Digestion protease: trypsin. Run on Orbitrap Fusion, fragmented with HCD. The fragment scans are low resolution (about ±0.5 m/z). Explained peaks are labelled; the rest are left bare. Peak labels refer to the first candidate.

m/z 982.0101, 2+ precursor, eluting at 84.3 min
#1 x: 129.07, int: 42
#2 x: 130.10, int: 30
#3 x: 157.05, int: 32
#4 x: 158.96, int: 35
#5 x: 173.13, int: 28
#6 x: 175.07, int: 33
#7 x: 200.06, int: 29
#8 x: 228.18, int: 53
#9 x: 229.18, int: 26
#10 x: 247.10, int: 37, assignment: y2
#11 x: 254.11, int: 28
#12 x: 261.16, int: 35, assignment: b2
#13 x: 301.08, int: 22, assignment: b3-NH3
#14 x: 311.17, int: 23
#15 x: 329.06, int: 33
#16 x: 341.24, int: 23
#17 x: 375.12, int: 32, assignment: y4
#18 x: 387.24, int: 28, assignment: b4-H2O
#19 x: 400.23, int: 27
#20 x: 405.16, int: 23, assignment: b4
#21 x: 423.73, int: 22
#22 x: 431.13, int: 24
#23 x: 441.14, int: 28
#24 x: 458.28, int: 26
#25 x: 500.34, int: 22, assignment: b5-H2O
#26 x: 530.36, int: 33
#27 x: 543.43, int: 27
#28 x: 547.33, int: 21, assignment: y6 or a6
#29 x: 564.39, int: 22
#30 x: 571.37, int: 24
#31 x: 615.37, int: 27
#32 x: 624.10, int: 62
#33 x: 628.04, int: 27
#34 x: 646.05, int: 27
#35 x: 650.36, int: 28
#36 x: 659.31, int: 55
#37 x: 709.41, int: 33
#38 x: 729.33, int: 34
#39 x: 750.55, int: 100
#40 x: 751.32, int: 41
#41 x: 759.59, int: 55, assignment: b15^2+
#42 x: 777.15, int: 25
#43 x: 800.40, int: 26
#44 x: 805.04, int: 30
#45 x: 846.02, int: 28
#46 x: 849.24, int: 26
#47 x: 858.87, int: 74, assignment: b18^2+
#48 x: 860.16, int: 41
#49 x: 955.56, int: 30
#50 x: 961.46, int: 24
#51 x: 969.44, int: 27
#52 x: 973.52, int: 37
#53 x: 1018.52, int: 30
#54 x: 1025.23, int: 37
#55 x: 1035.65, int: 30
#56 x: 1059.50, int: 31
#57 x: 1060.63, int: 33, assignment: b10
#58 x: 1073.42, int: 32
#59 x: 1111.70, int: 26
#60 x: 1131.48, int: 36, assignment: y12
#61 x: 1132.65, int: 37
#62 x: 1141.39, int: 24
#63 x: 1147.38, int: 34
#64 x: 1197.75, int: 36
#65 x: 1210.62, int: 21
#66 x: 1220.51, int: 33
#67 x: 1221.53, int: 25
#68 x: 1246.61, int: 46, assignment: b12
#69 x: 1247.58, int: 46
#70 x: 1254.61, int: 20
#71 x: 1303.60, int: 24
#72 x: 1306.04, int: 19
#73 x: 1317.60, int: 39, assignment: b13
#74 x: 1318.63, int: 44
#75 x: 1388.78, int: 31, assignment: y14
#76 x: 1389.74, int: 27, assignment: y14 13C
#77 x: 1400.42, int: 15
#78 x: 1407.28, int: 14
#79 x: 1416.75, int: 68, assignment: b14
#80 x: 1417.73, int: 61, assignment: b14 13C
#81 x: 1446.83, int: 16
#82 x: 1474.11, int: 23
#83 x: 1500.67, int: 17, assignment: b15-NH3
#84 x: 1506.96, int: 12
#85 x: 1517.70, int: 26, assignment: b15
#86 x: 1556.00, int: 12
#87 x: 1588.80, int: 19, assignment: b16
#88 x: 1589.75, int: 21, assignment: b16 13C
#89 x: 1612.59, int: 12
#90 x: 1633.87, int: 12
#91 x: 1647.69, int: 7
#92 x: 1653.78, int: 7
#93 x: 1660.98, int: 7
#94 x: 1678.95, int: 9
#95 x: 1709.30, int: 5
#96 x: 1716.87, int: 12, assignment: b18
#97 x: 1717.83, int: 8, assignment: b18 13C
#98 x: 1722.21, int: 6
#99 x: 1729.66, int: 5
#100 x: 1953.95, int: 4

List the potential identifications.
LFGSIGTRDIADAVTAAGVE
Assignment confidence: 0.99

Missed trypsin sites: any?
1; cleavage was missed after R8.

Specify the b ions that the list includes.
b2, b4, b10, b12, b13, b14, b15, b16 and b18.

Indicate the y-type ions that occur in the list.
y2, y4, y12 and y14.

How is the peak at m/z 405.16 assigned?
Ion: b4. m/z: 405.16. Corresponds to the first 4 residues (LFGS), charge 1+.